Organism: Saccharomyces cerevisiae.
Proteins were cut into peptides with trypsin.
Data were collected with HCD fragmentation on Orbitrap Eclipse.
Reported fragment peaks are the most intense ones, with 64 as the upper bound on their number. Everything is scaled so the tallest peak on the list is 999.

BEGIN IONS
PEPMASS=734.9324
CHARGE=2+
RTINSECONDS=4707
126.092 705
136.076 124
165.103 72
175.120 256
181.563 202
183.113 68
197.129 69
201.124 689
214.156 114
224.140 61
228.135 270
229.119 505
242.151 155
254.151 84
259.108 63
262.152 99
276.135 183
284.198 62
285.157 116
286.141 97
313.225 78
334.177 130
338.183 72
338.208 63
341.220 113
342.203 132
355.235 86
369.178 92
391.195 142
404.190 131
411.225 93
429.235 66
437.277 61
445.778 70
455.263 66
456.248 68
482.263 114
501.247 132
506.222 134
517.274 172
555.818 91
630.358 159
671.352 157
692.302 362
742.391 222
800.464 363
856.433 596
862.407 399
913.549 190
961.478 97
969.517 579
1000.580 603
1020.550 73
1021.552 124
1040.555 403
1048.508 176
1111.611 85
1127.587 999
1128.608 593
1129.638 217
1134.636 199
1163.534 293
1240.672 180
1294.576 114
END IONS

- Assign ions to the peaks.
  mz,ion
175.120,y_1
404.190,y_3
517.274,y_4
630.358,y_5
800.464,y_6
913.549,y_7
1000.580,y_8
228.135,b_3
341.220,b_4
1111.611,y_9-NH3
555.818,y_9-H2O^2+
313.225,a_4
126.092,K(ac)-NH3 immonium

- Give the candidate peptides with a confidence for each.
  GGLLQSIK(+42.01)LLNDR (very strong)

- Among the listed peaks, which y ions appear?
  y1, y3, y4, y5, y6, y7 and y8.

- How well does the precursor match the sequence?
  Calculated m/z: 734.9277; error: +6.3 ppm.